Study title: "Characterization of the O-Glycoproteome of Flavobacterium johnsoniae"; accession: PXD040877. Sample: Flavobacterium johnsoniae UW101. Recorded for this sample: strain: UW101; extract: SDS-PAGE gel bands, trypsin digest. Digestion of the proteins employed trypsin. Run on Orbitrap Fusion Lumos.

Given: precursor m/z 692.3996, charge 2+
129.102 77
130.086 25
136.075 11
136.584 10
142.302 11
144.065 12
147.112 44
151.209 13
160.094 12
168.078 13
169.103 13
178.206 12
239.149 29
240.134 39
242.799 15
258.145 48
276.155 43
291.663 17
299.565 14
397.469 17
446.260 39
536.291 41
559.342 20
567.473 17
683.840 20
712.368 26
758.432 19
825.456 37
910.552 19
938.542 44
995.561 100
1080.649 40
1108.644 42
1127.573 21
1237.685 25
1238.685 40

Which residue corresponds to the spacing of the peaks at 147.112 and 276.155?
The spacing of 129.043 matches glutamate (E), whose residue mass is 129.043.

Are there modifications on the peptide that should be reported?
No, none to report.

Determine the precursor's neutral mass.
1382.785 Da, where the mass equals 2 times (m/z − 1.00728).

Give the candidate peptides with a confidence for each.
1. VRQEQALLGIEK [near certain]

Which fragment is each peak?
147.112 [y1], 276.155 [y2], 446.260 [y4], 559.342 [y5], 712.368 [b6], 825.456 [b7], 938.542 [b8], 995.561 [b9], 1108.644 [b10], 1237.685 [b11], 129.102 [y1-H2O], 130.086 [y1-NH3], 258.145 [y2-H2O], 239.149 [b2-NH3], 1080.649 [a10]

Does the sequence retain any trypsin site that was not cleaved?
The chain stayed uncut after R2, which makes 1.

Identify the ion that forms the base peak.
You are looking at b9 at m/z 995.561, which corresponds to the first 9 residues (VRQEQALLG), charge 1+.